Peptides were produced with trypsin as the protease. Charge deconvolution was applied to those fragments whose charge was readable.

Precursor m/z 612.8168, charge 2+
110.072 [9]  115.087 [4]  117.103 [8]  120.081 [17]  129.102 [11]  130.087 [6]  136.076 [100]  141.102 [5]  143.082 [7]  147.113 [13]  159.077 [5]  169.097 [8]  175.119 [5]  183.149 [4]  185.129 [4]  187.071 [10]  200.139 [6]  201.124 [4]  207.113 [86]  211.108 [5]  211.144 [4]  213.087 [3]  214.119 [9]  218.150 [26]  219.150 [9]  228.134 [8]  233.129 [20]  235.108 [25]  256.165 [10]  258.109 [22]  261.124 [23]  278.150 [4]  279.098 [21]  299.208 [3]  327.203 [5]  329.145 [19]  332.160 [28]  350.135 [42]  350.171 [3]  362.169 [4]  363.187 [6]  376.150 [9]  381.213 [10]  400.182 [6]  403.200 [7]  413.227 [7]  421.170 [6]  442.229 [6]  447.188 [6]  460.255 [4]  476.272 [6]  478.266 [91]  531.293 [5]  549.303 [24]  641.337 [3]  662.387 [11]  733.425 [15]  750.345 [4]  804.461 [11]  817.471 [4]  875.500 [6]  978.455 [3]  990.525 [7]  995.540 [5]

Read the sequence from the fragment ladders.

In neutral form, the 2+ precursor at m/z 612.8168 has a mass of 1223.619 Da.

y series | from C-terminus | start H2O + H+ (19.018):
y1 147.113: +128.095 = K
y2 218.150: +71.037 = A
y3 381.213: +163.063 = Y
y4 478.266: +97.053 = P
y5 549.303: +71.037 = A
y6 662.387: +113.084 = L/I
y7 733.425: +71.038 = A
y8 804.461: +71.036 = A
y9 875.500: +71.039 = A
y10 990.525: +115.025 = D
Going from the last y ion to the whole peptide (MH+): 234.10 = a gap that could be A + Y, or F + S, or H + P

b series, N-terminal residue first, counted from a proton (1.007):
b2 235.108: +234.101 = a gap that could be A + Y, or F + S, or H + P
b3 350.135: +115.027 = D
b4 421.170: +71.035 = A

These steps get as far as [gap 234.101]DAAALAPYAK, leaving the gaps open. I and L are not distinguished.

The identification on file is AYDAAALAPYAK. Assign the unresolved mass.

234.101 = AY (calculated 234.100)
Whole peptide: calculated 1223.619 Da, measured 1223.619.

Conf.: secure
Fragment assignments: 115.09 internal-AA-CO, 129.10 y1-H2O, 130.09 y1-NH3, 136.08 imm. Y, 141.10 internal-AP-CO, 143.08 internal-AA, 147.11 y1, 159.08 internal-DA-CO, 169.10 internal-AP, 185.13 internal-AL, 187.07 internal-DA, 200.14 y2-H2O, 201.12 y2-NH3, 207.11 a2, 214.12 internal-AAA, 218.15 y2, 233.13 internal-PY-CO, 235.11 b2, 256.17 internal-AAL, 258.11 internal-DAA, 261.12 internal-PY, 279.10 internal-YD, 327.20 internal-AAAL, 329.15 internal-DAAA, 332.16 internal-APY, 350.14 b3, 381.21 y3, 403.20 internal-APYA, 421.17 b4, 460.26 y4-H2O, 478.27 y4, 549.30 y5, 662.39 y6, 733.43 y7, 804.46 y8, 875.50 y9, 990.53 y10